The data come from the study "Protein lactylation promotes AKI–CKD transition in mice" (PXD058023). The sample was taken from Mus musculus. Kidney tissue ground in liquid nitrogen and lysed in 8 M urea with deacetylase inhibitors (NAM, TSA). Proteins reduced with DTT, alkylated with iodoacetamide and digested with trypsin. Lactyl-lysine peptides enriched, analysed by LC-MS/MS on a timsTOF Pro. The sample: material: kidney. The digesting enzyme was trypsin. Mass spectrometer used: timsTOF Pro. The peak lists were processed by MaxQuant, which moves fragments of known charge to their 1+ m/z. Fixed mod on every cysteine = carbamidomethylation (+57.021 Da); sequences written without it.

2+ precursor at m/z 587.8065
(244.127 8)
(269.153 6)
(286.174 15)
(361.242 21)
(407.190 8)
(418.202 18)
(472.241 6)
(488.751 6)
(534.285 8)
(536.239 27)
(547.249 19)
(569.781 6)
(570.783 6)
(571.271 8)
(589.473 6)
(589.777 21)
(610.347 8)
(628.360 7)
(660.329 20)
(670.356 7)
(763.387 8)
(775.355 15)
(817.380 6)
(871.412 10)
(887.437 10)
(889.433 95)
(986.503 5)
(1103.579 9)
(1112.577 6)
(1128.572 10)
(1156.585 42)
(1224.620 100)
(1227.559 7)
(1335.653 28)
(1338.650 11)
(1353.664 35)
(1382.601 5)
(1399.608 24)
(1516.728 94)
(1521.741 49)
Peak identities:
418.202 → y3
547.249 → y4
660.329 → y5
889.433 → y7
1103.579 → y8
286.174 → b2
628.360 → b5
871.412 → y7-H2O
269.153 → b2-NH3
610.347 → b5-H2O
472.241 → internal-QTLE
Matches:
  AK(hib)QTLENER (fairly confident, 90%)
Theoretical neutral mass: 1173.5990 Da
Precursor mass error: -0.4 ppm
Bond coverage: 5 of 8
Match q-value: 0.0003
From protein: Myosin-9 (Myh9, Q8VDD5)
Measured neutral mass: 1173.598 Da